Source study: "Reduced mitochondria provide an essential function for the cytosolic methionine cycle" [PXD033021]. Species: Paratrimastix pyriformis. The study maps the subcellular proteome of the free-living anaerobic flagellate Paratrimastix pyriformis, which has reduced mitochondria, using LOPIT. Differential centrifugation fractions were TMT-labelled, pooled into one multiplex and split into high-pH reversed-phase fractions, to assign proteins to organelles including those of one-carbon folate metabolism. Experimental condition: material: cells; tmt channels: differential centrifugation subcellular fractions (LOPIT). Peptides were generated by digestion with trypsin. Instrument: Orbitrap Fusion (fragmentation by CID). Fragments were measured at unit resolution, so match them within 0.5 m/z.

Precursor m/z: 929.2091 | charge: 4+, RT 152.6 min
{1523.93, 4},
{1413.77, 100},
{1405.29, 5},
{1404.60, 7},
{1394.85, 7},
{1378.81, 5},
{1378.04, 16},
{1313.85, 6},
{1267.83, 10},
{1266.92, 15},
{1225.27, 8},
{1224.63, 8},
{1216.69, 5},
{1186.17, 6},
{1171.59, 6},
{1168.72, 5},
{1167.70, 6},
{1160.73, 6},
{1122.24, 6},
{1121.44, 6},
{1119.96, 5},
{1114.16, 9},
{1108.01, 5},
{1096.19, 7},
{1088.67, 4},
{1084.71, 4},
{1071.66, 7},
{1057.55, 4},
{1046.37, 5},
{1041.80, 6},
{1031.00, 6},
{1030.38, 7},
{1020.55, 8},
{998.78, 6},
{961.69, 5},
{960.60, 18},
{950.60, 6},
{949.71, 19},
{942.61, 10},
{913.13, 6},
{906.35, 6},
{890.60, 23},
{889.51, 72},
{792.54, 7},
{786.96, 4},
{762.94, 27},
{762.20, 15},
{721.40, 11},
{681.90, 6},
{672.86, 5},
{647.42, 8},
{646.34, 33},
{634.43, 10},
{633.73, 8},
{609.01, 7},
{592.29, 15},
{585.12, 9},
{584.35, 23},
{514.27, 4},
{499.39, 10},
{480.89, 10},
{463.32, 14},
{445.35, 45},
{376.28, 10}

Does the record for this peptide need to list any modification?
Yes, modified as follows: a TMT 6/10/11-plex tag on the N-terminus and a TMT 6/10/11-plex tag on K28.

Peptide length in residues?
28 residues.

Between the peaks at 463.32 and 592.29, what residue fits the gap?
The distance between the peaks is 128.97, which fits the residue mass of glutamate (E), 129.04.

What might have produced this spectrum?
[TMT6plex]-VGLFPYNFVQEMNEDEVEQQQAPAEESK[TMT6plex]
Match probability: 99%

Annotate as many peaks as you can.
y1+ 376.28, y6++ or y2-H2O+ 445.35, y2+ 463.32, y7++ 480.89, b3+ 499.39, b8++ 584.35, y3+ 592.29, y9++ 609.01, b4+ 646.34, b4+ M+1 647.42, y10++ 672.86, y4+ 721.40, y12++ 786.96, y5+ 792.54, y6+ 889.51, y6+ M+1 890.60, y7-H2O+ 942.61, b14++ 949.71, y7+ 960.60, y7+ M+1 961.69, b7+ 1020.55, y8+ 1088.67, y17++ 1096.19, y18++ 1160.73, b8+ 1167.70, b8+ M+1 1168.72, y9+ 1216.69, y19++ 1224.63, b20++ 1313.85, b21++ 1378.04, b10+ 1394.85, b11+ 1523.93

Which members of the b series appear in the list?
b3, b4, b7, b8, b10, b11, b14, b20 and b21.

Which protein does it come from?
Dual adapter for phosphotyrosine and 3-phosphotyrosine and 3-phosphoinositide (PAPYR_9244, A0ABQ8UCJ1), residues 187 to 214.

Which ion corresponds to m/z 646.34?
mz=646.34; ion=b4+; description=the first 4 residues (VGLF), charge 1+